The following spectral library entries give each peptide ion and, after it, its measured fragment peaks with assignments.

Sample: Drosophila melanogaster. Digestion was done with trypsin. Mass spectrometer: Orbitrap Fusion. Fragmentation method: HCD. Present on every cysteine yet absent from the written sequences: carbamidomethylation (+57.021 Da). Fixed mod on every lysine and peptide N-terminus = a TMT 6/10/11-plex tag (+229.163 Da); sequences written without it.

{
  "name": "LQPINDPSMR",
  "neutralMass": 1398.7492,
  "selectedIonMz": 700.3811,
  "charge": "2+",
  "data": [[112.087,2,"imm. R-NH3"],[115.087,2],[116.070,2],[143.118,1],[157.097,1,"int. PS-CO"],[158.092,4,"y1-NH3+"],[167.081,1,"int. PS-H2O"],[173.149,2],[174.069,1],[175.119,18,"y1+"],[176.160,2],[183.149,3,"int. PI-CO"],[185.092,4,"int. PS"],[186.152,1],[188.159,2],[211.144,2,"int. PI"],[219.079,1,"int. SM"],[230.170,29,"whole tag"],[246.126,1],[255.144,1],[288.203,1],[289.132,5,"y2-NH3+"],[298.122,2,"int. PSM-H2O"],[306.159,3,"y2+"],[315.259,12,"a1+"],[316.132,1,"int. PSM"],[325.186,1,"int. PIN"],[327.231,1],[333.158,2],[343.254,22,"b1+"],[360.280,3],[376.165,3,"y3-NH3+"],[376.275,2],[393.192,1,"y3+"],[430.211,2],[432.741,1],[440.213,5,"int. PIND"],[443.317,7,"a2+"],[460.233,2],[471.312,32,"b2+"],[472.233,6,"y4-H2O+"],[473.217,12,"y4-NH3+"],[490.243,100,"y4+"],[550.261,2],[568.365,2,"b3+"],[588.242,1,"y5-NH3+"],[629.344,2],[653.455,2,"a4+"],[681.448,4,"b4+"],[719.313,1,"y6+"],[795.491,4,"b5+"],[832.398,1,"y7+"],[838.536,1],[893.490,2,"b6-NH3+"],[910.518,22,"b6+"],[912.421,1,"y8-NH3+"],[929.450,9,"y8+"],[1039.497,1,"y9-H2O+"],[1040.482,2,"y9-NH3+"],[1057.508,3,"y9+"],[1170.590,2],[1224.602,1],[1241.627,7],[1244.636,5]]
}
Chance of being right: 99%

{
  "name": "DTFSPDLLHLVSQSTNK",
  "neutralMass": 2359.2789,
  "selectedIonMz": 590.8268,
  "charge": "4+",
  "data": [[110.071,100,"imm. H"],[120.081,12,"imm. F"],[124.996,11],[136.075,11],[137.888,11],[196.069,12],[227.964,42],[230.170,36,"whole tag"],[237.237,11],[251.150,17,"int. LH"],[376.276,47,"y1+"],[490.318,59,"y2+"],[593.313,28,"b3+"],[628.330,20,"b9++"],[628.830,23,"b9++ M+1"],[680.342,18,"b4+"],[892.425,35,"b6+"],[892.584,15],[1005.506,33,"b7+"],[1095.889,17],[1118.591,50,"b8+"],[1491.618,20],[1555.624,17],[2148.243,12],[2240.020,21],[2405.500,13]]
}
Chance of being right: 99%